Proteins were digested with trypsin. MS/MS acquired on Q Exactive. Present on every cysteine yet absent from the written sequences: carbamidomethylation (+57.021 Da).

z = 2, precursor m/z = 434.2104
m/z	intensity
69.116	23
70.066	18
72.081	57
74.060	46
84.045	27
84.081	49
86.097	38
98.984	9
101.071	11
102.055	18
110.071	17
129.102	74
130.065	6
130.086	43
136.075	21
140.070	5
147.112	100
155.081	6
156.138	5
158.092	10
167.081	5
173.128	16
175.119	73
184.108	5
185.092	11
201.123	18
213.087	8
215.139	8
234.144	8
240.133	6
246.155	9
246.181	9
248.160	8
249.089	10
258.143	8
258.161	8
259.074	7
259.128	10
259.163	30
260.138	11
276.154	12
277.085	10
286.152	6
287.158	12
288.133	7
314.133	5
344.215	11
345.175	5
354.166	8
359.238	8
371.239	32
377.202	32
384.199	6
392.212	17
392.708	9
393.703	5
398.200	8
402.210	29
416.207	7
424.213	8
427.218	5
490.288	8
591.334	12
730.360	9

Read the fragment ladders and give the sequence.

A precursor at m/z 434.2104 with charge 2+ means a neutral mass of 866.406 Da.

In the y series, reading runs from the C-terminus and begins at water plus a proton (19.018):
y1 147.112: +128.094 = K
y2 276.154: +129.042 = E
y3 377.202: +101.048 = T
y4 490.288: +113.086 = L/I
y5 591.334: +101.046 = T
Going from the last y ion to the whole peptide (MH+): 276.08 = a gap that may be E + M(+15.99) (this step gives no order)

Sequence with mass gaps: [276.08 Da]TLTEK. Leu and Ile weigh the same, so both are written L.

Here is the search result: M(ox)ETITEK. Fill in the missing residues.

The gap of 276.08 is M(ox)E, calculated 276.078.
The whole peptide comes to 866.406 Da, against 866.406 measured.

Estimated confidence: 0.99
Peak labels: 74.06 imm T, 84.05 imm E-18, 84.08 imm K-17, 86.10 imm L/I, 102.06 imm E, 129.10 y1-18, 130.09 y1-17, 147.11 y1, 213.09 b2-64, 249.09 a2, 258.14 y2-18, 259.07 b2-18, 259.13 y2-17, 276.15 y2, 277.09 b2, 314.13 b3-64, 377.20 y3, 402.21 precursor-64^2+, 427.22 b4-64, 490.29 y4, 591.33 y5